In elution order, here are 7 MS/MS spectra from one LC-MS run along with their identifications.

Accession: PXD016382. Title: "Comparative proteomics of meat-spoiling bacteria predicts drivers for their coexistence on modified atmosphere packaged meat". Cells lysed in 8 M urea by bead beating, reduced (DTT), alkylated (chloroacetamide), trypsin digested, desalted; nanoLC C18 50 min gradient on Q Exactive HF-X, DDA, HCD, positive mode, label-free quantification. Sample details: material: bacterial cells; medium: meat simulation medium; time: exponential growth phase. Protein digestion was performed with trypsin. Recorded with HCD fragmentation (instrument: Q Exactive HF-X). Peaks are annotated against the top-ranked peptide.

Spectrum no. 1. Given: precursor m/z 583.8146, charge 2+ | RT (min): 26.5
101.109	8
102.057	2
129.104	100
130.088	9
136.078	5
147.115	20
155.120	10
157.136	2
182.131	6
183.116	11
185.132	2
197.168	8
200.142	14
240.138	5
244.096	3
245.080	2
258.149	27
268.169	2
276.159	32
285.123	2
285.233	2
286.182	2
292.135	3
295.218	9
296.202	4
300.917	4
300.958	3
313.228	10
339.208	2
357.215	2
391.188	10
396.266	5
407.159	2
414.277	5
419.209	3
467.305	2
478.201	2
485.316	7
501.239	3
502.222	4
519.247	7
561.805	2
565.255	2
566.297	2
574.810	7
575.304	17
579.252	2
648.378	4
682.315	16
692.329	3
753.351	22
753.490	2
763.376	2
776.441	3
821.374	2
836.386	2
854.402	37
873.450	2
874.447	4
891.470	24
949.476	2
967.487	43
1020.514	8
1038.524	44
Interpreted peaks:
- 129.104: y1-H2O
- 1038.524: y9
- 967.487: y8
- 854.402: y7
- 276.159: y2
- 258.149: y2-H2O
- 891.470: b8
- 753.351: y6
- 147.115: y1
- 575.304: precursor-NH3 2+
- 682.315: y5
- 200.142: b2
- 183.116: b2-NH3
- 313.228: b3
- 391.188: y3
- 295.218: b3-H2O
- 130.088: y1-NH3
- 1020.514: b9
- 101.109: a1
- 519.247: y4
- 574.810: precursor-H2O 2+
- 485.316: b5
- 182.131: b2-H2O
- 414.277: b4
- 396.266: b4-H2O
- 136.078: immonium Y
- 648.378: b6
- 502.222: y4-NH3
- 874.447: b8-NH3
- 296.202: b3-NH3
- 292.135: internal YQ
- 776.441: b7
- 501.239: y4-H2O
- 244.096: internal QD
- 102.057: immonium E
- 407.159: internal YQD
- 949.476: y8-H2O
- 185.132: internal AL
- 268.169: internal ALT-H2O
- 467.305: b5-H2O
- 285.233: a3
- 836.386: y7-H2O
- 157.136: internal AL-CO
- 478.201: internal AYQD
- 357.215: internal ALTA
- 245.080: internal DE
- 286.182: internal ALT
Candidate: KALTAYQDEK
Estimated probability: 99%
Mods: none | Theoretical neutral mass: 1165.5979 Da | Precursor mass error: +14.3 ppm | Order not shown by the fragments: none

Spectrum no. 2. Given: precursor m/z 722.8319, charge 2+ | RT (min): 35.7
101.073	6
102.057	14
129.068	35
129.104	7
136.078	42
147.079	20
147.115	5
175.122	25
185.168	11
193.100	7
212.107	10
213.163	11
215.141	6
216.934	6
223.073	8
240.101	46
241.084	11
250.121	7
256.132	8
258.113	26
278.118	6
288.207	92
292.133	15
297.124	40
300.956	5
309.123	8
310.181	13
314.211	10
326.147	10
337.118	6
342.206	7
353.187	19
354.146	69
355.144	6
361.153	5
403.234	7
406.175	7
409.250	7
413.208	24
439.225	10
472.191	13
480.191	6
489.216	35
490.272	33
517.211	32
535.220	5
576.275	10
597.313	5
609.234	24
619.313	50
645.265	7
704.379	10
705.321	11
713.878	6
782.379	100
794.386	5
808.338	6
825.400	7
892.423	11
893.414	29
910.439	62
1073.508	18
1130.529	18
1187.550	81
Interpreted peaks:
- 782.379: y6
- 288.207: y2
- 1187.550: y10
- 354.146: b4-H2O
- 910.439: y7
- 619.313: y5
- 240.101: b2-H2O
- 136.078: immonium Y
- 297.124: b3-H2O
- 490.272: y4
- 517.211: b5-H2O
- 893.414: y7-NH3
- 258.113: b2
- 175.122: y1
- 1073.508: y8
- 1130.529: y9
- 292.133: internal YQ
- 102.057: a1
- 892.423: y7-H2O
- 241.084: b2-NH3
- 403.234: y3
- 406.175: internal QGGY
- 278.118: internal GGY
- 101.073: immonium Q
- 808.338: b7-H2O
- 535.220: b5
Candidate: EQGGYQYESDIR
Estimated probability: 99%
Mods: none | Theoretical neutral mass: 1443.6266 Da | Precursor mass error: +15.6 ppm | Order not shown by the fragments: E1-Q2

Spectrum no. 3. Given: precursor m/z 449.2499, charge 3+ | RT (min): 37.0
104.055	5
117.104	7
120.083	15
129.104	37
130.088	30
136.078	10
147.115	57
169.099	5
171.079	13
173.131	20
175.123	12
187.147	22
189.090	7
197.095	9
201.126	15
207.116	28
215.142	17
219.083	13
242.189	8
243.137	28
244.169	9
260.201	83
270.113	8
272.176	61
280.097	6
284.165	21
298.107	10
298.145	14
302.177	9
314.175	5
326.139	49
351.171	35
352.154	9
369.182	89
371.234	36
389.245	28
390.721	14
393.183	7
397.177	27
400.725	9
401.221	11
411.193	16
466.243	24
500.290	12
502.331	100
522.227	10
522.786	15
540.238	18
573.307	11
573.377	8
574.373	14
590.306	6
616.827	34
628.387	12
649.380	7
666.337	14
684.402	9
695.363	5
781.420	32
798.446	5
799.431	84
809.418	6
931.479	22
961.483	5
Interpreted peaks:
- 272.176: y2
- 616.827: y11 2+
- 466.243: y8 2+
- 931.479: y8
- 284.165: b3-H2O
- 173.131: a2
- 201.126: b2
- 522.786: y9 2+
- 500.290: y4
- 175.123: y1
- 628.387: y5
- 573.307: y10 2+
- 401.221: y3
- 400.725: y7 2+
- 302.177: b3
- 104.055: immonium M
Candidate: ISTLMGDKVEPR
Estimated probability: 99%
Mods: none | Theoretical neutral mass: 1344.7071 Da | Precursor mass error: +15.4 ppm | Order not shown by the fragments: G6-D7

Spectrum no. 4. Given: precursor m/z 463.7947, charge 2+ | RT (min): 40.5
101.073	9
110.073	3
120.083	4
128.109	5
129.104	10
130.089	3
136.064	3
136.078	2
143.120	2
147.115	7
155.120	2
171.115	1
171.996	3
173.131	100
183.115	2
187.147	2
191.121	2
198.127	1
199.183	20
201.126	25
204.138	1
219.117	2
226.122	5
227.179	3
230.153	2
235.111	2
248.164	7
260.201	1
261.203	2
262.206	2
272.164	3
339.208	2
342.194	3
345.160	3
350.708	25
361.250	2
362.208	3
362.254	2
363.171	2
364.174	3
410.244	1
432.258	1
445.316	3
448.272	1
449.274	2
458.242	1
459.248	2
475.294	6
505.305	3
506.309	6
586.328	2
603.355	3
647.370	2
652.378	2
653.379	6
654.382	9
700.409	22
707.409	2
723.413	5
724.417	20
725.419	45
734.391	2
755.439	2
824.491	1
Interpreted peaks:
- 350.708: y7 2+
- 700.409: y7
- 199.183: a2
- 129.104: y1-H2O
- 101.073: immonium Q
- 147.115: y1
- 475.294: y5
- 227.179: b2
- 342.194: y7-NH3 2+
- 603.355: y6
- 362.208: y4
- 130.089: y1-NH3
- 339.208: internal IPQ
- 586.328: y6-NH3
- 410.244: internal PQLA
Candidate: LIPQLAGSK
Estimated probability: 99%
Mods: none | Theoretical neutral mass: 925.5597 Da | Precursor mass error: +16.4 ppm | Order not shown by the fragments: A6-S8
Further peaks fit a co-eluting peptide: TVAFGSITK, charge 2, m/z 462.27; its peaks: b2 201.126, y2 248.164, b3 272.164, y3 361.250, y5 505.305, y6 652.378, y7 723.413

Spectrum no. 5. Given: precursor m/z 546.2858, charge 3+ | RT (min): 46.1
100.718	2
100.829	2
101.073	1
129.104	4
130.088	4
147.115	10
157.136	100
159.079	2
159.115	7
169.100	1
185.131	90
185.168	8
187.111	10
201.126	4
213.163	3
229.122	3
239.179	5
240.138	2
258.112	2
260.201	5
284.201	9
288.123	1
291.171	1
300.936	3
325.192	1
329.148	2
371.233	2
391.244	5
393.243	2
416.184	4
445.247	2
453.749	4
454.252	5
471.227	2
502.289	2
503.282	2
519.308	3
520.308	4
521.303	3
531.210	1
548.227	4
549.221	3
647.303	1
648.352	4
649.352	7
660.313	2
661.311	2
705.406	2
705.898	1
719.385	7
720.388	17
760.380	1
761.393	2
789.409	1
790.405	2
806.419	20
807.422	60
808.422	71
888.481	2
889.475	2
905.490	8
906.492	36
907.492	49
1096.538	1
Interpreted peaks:
- 147.115: y1
- 185.168: a2
- 130.088: y1-NH3
- 213.163: b2
- 761.393: y6
- 1096.538: y9
- 760.380: y13-H2O 2+
Candidate: VLDNVSFTLDRDDK
Estimated probability: 90%
Mods: none | Theoretical neutral mass: 1635.8104 Da | Precursor mass error: +15.3 ppm | Order not shown by the fragments: V1-L2, D3-V5, S6-T8, L9-D13

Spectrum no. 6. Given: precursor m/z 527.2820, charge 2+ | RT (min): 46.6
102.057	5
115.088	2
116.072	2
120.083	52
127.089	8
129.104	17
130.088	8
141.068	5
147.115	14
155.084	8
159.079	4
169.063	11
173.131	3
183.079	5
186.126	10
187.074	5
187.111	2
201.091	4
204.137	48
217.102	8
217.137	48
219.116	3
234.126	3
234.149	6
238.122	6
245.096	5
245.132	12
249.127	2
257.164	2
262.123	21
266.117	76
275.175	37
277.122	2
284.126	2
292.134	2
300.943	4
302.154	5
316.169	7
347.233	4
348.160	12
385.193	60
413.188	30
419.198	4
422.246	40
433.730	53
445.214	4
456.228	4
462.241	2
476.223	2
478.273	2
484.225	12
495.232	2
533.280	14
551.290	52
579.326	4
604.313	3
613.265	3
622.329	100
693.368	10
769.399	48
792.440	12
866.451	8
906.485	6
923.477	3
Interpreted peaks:
- 120.083: immonium F
- 262.123: b2
- 129.104: y1-H2O
- 147.115: y1
- 792.440: y7
- 693.368: y6
- 130.088: y1-NH3
- 234.149: y2
- 906.485: y8
- 245.096: b2-NH3
- 579.326: y5
- 347.233: y3
- 234.126: a2
- 478.273: y4
Candidate: FNVNTMLSK
Estimated probability: 99%
Mods: none | Theoretical neutral mass: 1052.5325 Da | Precursor mass error: +16.1 ppm | Order not shown by the fragments: none
Further peaks fit a co-eluting peptide: EGPFAEFAGK, charge 2, m/z 526.76; its peaks: b2 187.074, y2 204.137, y3 275.175, b3 284.126, y4 422.246, y5 551.290, y6 622.329, y7 769.399, y8 866.451, y9 923.477

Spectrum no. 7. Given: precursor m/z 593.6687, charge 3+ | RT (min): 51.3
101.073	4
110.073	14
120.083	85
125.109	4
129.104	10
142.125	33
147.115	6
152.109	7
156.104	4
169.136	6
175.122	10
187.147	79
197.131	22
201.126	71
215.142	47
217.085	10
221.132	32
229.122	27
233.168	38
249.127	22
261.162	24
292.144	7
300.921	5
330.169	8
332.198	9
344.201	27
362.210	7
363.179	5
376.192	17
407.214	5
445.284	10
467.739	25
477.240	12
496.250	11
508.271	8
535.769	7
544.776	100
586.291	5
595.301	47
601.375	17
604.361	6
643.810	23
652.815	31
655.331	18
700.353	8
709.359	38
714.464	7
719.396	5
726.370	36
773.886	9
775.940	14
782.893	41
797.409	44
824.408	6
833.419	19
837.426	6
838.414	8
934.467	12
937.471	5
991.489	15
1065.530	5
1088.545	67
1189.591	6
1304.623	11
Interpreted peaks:
- 201.126: a2
- 709.359: b6
- 229.122: b2
- 261.162: y2
- 601.375: y6
- 775.940: y14 2+
- 110.073: immonium H
- 129.104: y1-H2O
- 445.284: y4
- 332.198: y3
- 838.414: b7
- 714.464: y7
- 147.115: y1
- 937.471: b8
- 1065.530: b9
- 719.396: y13 2+
- 101.073: immonium Q
Candidate: DILTEHEVQLGVIANK
Estimated probability: 99%
Mods: none | Theoretical neutral mass: 1777.9574 Da | Precursor mass error: +15.1 ppm | Order not shown by the fragments: D1-I2, T4-H6, G11-V12
Further peaks fit a co-eluting peptide: ITFLDTPGHAAFTTMR, charge 3, m/z 593.64; its peaks: y1 175.122, b2 215.142, b3 362.210, y3 407.214, y5 655.331, y6 726.370, y7 797.409, y8 934.467, y9 991.489, y10 1088.545, y11 1189.591, y12 1304.623